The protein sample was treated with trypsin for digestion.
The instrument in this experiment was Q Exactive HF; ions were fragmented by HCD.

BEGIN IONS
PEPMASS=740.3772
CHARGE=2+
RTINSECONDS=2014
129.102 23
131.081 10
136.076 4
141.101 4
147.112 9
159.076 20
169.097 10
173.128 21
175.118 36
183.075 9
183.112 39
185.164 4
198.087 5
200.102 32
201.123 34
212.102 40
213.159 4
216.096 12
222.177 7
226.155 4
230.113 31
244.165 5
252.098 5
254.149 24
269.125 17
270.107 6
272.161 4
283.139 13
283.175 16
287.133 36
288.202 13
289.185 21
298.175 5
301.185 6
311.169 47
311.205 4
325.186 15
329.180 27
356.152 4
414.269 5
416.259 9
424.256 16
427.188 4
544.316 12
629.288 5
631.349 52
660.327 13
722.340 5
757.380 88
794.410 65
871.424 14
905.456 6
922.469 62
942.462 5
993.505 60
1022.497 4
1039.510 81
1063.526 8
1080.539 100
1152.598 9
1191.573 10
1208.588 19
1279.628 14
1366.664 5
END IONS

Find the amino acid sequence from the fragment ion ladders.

The precursor, m/z 740.3772 with charge state 2+, has neutral mass 1478.740 Da.

From the C-terminus, the y series, with water plus one proton (19.018) as its origin:
y1 175.118: +156.100 = R
y2 288.202: +113.084 = L/I
y3 416.259: +128.057 = Q
y4 544.316: +128.057 = Q
y5 631.349: +87.033 = S
y6 794.410: +163.061 = Y
y7 922.469: +128.059 = Q
y8 993.505: +71.036 = A
y9 1080.539: +87.034 = S
y10 1208.588: +128.049 = Q
y11 1279.628: +71.040 = A
y12 1366.664: +87.036 = S
Mass difference, last y ion to MH+: 113.08 = L/I

Stepping through the b ions from the N-terminus, beginning from a proton (1.007):
b2 201.123: +200.116 = a gap that may be L/I + S, or T + V (this step gives no order)
b3 272.161: +71.038 = A

We match the spectrum to LSAQSAQYSQQLR, calculated mass 1478.748 Da. The mass differences alone cannot distinguish L from I.

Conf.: 0.99
Marked peaks: 131.08 = int SA-CO, 136.08 = imm Y, 159.08 = int SA, 173.13 = a_2, 175.12 = y_1, 183.11 = b_2-H2O, 198.09 = int QS-H2O, 200.10 = int AQ, 201.12 = b_2, 216.10 = int QS, 244.17 = a_3, 254.15 = b_3-H2O, 269.13 = int SAQ-H2O, 272.16 = b_3, 287.13 = int SAQ, 288.20 = y_2, 416.26 = y_3, 544.32 = y_4, 631.35 = y_5, 794.41 = y_6, 922.47 = y_7, 993.51 = y_8, 1080.54 = y_9, 1191.57 = y_10-NH3, 1208.59 = y_10, 1279.63 = y_11, 1366.66 = y_12
Likely co-fragmented peptide: GATVLPANPPGSAGSGK [z=2] - 147.11 = y_1, 230.11 = b_3, 329.18 = b_4, 660.33 = y_8, 757.38 = y_9, 871.42 = y_10, 942.46 = y_11, 1039.51 = y_12, 1152.60 = y_13